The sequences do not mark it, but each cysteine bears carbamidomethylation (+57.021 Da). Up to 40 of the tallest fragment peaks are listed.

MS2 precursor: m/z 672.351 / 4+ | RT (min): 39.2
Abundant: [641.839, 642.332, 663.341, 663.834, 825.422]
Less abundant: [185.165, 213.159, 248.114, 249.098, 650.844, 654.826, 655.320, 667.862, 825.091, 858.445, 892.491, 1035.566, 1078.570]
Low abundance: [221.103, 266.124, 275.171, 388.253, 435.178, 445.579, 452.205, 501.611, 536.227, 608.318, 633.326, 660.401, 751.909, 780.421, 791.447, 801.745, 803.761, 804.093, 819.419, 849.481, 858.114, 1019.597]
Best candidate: IVAERPGTN[Deamidated]STGPAPM[Oxidation]APPRAPGPLSK
Est. probability: 25%
Other possibilities: IVAER[Deamidated]PGTNSTGPAPM[Oxidation]APPRAPGPLSK 5%; anything else 70%
Positional isomers that this scan does not fully resolve.
Precursor neutral mass: 2685.375 Da
Explained peaks for the leading candidate: {"1019.597": "y(10)", "667.862": "y(13)++", "445.579": "y(13)+++", "751.909": "y(15)++", "501.611": "y(15)+++", "780.421": "y(16)++", "801.745": "y(24)+++", "825.422": "y(25)+++", "858.445": "y(26)+++", "213.159": "b(2)", "185.165": "a(2)"}

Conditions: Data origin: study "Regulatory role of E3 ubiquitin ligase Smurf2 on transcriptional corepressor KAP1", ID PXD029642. organism=Homo sapiens. Conditions of this sample: strain: HEK293T; material: cells; genotype: FLAG-KAP1 overexpression. The peptides come from proteins digested with trypsin. These are HCD spectra acquired on Q Exactive.